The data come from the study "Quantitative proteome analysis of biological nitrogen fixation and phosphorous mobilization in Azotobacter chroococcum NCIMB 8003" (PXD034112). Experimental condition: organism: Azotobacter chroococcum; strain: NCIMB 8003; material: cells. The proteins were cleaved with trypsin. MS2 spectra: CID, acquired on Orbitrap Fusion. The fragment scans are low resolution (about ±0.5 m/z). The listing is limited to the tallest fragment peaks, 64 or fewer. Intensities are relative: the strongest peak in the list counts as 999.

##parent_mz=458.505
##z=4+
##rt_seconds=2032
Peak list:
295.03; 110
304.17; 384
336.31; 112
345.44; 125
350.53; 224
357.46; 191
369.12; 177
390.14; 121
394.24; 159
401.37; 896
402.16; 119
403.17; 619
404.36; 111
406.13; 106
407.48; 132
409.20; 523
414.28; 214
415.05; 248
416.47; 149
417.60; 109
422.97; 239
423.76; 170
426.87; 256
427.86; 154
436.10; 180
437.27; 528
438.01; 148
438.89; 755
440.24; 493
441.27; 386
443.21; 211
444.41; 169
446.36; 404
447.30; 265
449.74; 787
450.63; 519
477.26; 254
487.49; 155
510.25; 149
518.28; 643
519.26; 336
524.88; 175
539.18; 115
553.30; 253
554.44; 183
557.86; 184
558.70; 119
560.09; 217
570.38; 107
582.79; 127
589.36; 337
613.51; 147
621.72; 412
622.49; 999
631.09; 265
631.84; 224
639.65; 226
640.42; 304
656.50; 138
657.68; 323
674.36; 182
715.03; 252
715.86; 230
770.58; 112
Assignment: KLVLVC[+57.0215]DKASQADVER (very high)
Modifications: carbamidomethylation on C6
Theoretical neutral mass: 1829.9669 Da
Matched intensity: 22%
Cleavages seen: 6 of 15
Observed mass: 1829.991 Da
Order taken from the database: K1-C6, D7-S10, E15-R16
Peak identities:
* 304.17 = y2
* 357.46 = b6^2+
* 403.17 = y3
* 404.36 = y3 13C
* 518.28 = y4
* 553.30 = b5 or b15^3+
* 557.86 = b10^2+
* 560.09 = y10^2+
* 589.36 = y5
* 621.72 = b11^2+
* 657.68 = b12^2+
* 715.03 = b13^2+